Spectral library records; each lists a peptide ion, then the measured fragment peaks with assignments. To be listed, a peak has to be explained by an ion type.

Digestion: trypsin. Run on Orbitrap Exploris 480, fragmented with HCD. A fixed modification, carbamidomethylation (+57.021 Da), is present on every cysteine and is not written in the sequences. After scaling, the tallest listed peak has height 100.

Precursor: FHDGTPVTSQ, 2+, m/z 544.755
101.071 9 imm. Q
110.071 11 imm. H
120.081 8 imm. F
130.050 38 y1-17
147.077 100 y1
216.098 9 y2-18
217.082 21 y2-17
234.108 70 y2
285.135 27 b2
328.145 16 b6^2
335.156 14 y3
400.162 9 b3
530.236 8 a5
540.220 22 b5-18
558.231 41 b5
726.358 9 a7
736.342 9 b7-18
754.352 29 b7
837.388 16 b8-18
855.400 10 b8
924.422 7 b9-18
Reliability: 0.99

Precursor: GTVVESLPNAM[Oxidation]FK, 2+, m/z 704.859
120.081 21 imm. F
129.102 19 y1-18
147.113 12 y1
240.134 72 b3-18
258.145 23 b3
357.214 11 b4
659.352 34 y6-64
723.350 100 y6
836.436 13 y7
859.469 12 y8-64
923.466 39 y8
988.510 19 y9-64
1052.505 37 y9
1151.576 19 y10
Reliability: 0.99

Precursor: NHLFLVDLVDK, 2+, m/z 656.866
110.071 12 imm. H
129.102 11 y1-18
130.086 8 y1-17
147.113 18 y1
224.114 11 a2
235.082 45 b2-17
244.129 4 y2-18
251.150 6 int(HL)
252.109 100 b2
261.159 5 int(LF)
262.139 36 y2
328.187 8 int(LVD)
347.183 7 b3-18
348.166 12 b3-17
361.208 11 y3
365.193 46 b3
441.271 4 int(LVDL)
474.292 17 y4
475.255 5 int(FLVD)
495.235 5 b4-17
512.261 12 b4
589.318 11 y5
599.845 13 y10^2
625.345 10 b5
648.353 18 parent-17^2
688.387 13 y6
724.415 7 b6
801.471 20 y7
822.414 5 b7-17
839.440 19 b7
948.540 63 y8
952.525 11 b8
1061.624 49 y9
Reliability: 0.99

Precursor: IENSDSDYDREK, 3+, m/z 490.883
102.055 31 imm. E
129.102 90 y1-18
130.086 28 y1-17
136.076 54 imm. Y
147.113 69 y1
215.139 100 a2
243.134 45 b2
432.256 71 y3
456.706 38 y7^2
557.735 47 y9^2
614.757 78 y10^2
670.273 59 y11-18^2
679.278 53 y11^2
710.347 43 y5
825.376 28 y6
912.405 53 y7
1027.434 44 y8
1114.468 28 y9
Reliability: 0.99